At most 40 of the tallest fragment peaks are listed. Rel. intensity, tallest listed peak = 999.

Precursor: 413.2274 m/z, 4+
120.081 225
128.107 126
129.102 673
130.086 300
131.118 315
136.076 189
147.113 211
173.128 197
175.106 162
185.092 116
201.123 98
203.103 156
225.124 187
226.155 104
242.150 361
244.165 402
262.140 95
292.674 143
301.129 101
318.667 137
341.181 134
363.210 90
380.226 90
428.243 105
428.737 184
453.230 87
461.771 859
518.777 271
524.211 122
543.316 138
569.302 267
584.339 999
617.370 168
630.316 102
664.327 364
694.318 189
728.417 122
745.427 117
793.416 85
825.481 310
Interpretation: LHHEFLQQSLRNK
Probability: 90%
Modified residues: none; Chemical formula: C73H116N24O20; Theoretical neutral mass: 1648.8798 Da; Bonds covered: 4 of 12; Species: Mus musculus; Observed mass: 1648.880 Da; Order not shown by the fragments: L1-F5, L6-Q7, S9-N12
Identified fragments: 147.113 y1 +K, 617.370 y5, 745.427 y6 +Q, 664.327 b5, 453.230 b7 2+ +LQ, 129.102 y1-H2O, 130.086 y1-NH3, 728.417 y6-NH3, 428.243 y7-H2O 2+, 428.737 y7-NH3 2+, 120.081 imm(F)

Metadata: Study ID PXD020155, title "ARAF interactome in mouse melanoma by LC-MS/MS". The sample is from Mus musculus. Conditions of this sample: strain: NRAS-mutated mouse melanoma cells; material: cultured melanoma cells; medium: HAM F-12 with 10% fetal bovine serum; extract: anti-ARAF immunoprecipitation, on-bead tryptic digest. The proteins had been digested by trypsin. Instrument: Q Exactive HF-X (fragmentation by HCD).